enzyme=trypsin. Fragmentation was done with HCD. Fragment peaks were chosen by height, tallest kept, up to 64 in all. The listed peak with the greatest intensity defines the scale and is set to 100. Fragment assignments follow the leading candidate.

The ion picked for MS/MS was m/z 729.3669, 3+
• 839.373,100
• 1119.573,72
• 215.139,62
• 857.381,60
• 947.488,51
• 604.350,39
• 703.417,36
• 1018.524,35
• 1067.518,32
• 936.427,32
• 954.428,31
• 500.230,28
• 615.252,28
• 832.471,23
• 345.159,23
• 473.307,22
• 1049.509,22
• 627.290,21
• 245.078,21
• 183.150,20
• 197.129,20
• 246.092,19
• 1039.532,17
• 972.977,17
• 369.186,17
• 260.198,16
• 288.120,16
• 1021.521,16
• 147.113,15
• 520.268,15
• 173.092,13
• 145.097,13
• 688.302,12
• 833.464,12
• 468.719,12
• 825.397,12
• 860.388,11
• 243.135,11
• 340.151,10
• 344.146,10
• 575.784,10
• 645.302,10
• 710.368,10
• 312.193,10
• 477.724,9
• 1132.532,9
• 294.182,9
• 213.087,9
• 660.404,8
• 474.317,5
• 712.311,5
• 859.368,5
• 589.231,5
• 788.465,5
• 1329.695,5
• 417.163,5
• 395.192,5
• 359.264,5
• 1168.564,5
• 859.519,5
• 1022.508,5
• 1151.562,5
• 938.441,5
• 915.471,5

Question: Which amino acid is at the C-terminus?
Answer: Lysine [K].

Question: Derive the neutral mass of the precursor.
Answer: 2185.079 Da; that is (m/z − 1.00728) times 3.

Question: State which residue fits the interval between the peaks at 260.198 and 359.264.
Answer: Gap: 99.066 | Match: valine (V) | Residue mass: 99.068

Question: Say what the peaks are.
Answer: 147.113 y1 +K; 260.198 y2 +I; 359.264 y3 +V; 473.307 y4 +N; 604.350 y5 +M; 703.417 y6 +V; 947.488 y8 +DE; 1018.524 y9 +A; 1119.573 y10 +T; 1329.695 y12 +PI; 243.135 b2 +EI; 645.302 b5 +DMR; 857.381 b7 +PD; 954.428 b8 +P; 477.724 b8²⁺; 1067.518 b9 +I; 1168.564 b10 +T; 340.151 b3-H2O; 627.290 b5-H2O; 839.373 b7-H2O; 936.427 b8-H2O; 468.719 b8-H2O²⁺; 1049.509 b9-H2O; 575.784 b10-H2O²⁺; 215.139 a2; 145.097 int(TA-CO); 173.092 int(TA); 213.087 int(PD); 245.078 int(DE); 246.092 int(MN); 288.120 int(TAD); 294.182 int(PIT-H2O); 312.193 int(PIT); 344.146 int(DEV); 345.159 int(VMN); 369.186 int(RPD); 417.163 int(TADE); 500.230 int(DMRP)

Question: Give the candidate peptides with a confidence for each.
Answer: EIDMRPDPITADEVMNVIK
Match probability: 99%

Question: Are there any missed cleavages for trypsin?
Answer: No missed sites.

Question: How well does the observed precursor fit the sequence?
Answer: Error +1.4 ppm vs. calculated m/z 729.3659.

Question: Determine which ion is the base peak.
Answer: m/z 839.373 is due to b7-H2O, that is, the first 7 residues (EIDMRPD), charge 1+ after loss of water.

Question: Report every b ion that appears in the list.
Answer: b2, b5, b7, b8, b9 and b10.